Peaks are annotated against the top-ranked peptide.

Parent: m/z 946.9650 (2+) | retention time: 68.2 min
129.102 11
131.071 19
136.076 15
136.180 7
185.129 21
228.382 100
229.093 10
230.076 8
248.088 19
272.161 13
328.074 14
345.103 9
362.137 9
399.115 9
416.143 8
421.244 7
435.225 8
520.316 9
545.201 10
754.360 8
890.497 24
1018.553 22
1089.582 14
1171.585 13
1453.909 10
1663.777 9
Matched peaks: Y immonium = 136.076, b2 = 185.129, internal NN = 229.093, y2-H2O = 230.076, y2 = 248.088, b3 = 272.161, y3-NH3 = 345.103, y3 = 362.137, y4-NH3 = 416.143, b4 = 435.225, b8 = 890.497, b9 = 1018.553, b10 = 1089.582
Rank 1: LASYLDKVQALEEANND (high)
Share of listed intensity explained: 44%
Backbone bonds with an ion: 8 of 16
Termini: one end was not made by the enzyme

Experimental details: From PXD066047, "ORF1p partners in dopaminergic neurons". The study covers Homo sapiens and Mus musculus. Sample details: material: differentiated dopaminergic neurons. For digestion, trypsin was used. These are HCD spectra acquired on Orbitrap Exploris 480.